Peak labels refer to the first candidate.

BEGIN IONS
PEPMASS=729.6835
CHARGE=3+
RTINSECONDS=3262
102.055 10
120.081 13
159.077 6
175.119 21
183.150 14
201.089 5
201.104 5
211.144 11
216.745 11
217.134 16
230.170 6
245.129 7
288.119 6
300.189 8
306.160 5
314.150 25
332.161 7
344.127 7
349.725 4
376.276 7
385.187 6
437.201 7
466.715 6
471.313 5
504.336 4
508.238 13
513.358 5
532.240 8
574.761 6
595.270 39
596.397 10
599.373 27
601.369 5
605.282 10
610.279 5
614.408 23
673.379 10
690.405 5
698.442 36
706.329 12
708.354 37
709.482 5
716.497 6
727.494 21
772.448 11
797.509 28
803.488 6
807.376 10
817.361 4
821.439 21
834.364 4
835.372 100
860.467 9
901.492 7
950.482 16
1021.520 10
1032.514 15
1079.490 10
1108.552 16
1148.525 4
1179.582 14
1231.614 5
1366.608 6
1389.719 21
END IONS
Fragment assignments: 175.119 y1 | 306.160 y2 | 437.201 y3 | 508.238 y4 | 595.270 y5 | 708.354 y6 | 821.439 y7 | 950.482 y8 | 1021.520 y9 | 1108.552 y10 | 605.282 b3 | 706.329 b4 | 835.372 b5 | 1079.490 b7 | 1366.608 b10 | 817.361 b5-H2O | 1148.525 b8-H2O | 807.376 a5 | 159.077 internal-SA | 201.089 internal-AE | 217.134 internal-PF-CO | 245.129 internal-PF | 288.119 internal-SAE | 314.150 internal-PFS-H2O | 332.161 internal-PFS | 532.240 internal-PFSAE | 102.055 immonium E | 120.081 immonium F | 230.170 whole tag
Best candidate: [TMT6plex]-MEDTEPFSAELLSAMMR
Posterior probability: 0.99
Mods: a TMT 6/10/11-plex tag on the N-terminus; Elemental formula: C90[13C]4H152N21[15N]O31S3; Mass error: +1.2 ppm; Intensity explained: 55%; Bond coverage: 13 of 16; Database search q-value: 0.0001; Protein match: Guanine nucleotide-binding protein G(o) subunit alpha (Gnao1, P59215); Protein positions: 114-130; Neutral mass: 2186.029 Da; Residues the ladder does not order: M1-D3, P6-F7

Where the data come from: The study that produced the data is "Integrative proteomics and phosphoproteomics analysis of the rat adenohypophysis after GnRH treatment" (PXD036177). Organism of origin: Rattus norvegicus. Conditions of this sample: material: adenohypophysis; multiplexed conditions: negative control and GnRH (gonadorelin) treated. Digestion protease: trypsin. MS2 spectra: HCD, acquired on Q Exactive HF.